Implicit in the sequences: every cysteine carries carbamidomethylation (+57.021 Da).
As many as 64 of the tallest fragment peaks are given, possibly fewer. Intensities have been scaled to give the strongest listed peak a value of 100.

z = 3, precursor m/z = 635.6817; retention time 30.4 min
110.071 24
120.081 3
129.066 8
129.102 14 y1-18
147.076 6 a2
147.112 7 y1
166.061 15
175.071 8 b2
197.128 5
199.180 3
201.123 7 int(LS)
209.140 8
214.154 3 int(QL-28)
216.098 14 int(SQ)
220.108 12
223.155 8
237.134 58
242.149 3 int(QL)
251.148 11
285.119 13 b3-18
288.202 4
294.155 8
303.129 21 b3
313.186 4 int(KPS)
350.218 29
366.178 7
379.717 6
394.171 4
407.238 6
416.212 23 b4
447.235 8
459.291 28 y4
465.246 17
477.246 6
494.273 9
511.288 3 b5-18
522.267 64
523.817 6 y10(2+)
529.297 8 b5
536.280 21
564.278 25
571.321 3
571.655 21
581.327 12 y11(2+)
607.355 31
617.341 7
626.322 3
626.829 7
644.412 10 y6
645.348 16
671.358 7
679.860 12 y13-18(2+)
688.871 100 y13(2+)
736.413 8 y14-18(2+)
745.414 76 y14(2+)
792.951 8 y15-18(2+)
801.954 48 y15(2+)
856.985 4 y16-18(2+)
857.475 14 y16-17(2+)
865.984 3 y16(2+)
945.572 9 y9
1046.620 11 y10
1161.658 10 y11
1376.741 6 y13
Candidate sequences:
* SSQLLSQDTSLTGKPSKK: 0.99
Mods: none
Elemental formula: C80H141N23O30
Intensity explained: 52%
Bond coverage: 10 of 17
Taxon: Homo sapiens
Residues the ladder does not order: S6-Q7, S10-T12, G13-K14, P15-K17

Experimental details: Sampled organism(s): Homo sapiens. The protein sample was treated with trypsin for digestion. Ions fragmented via HCD.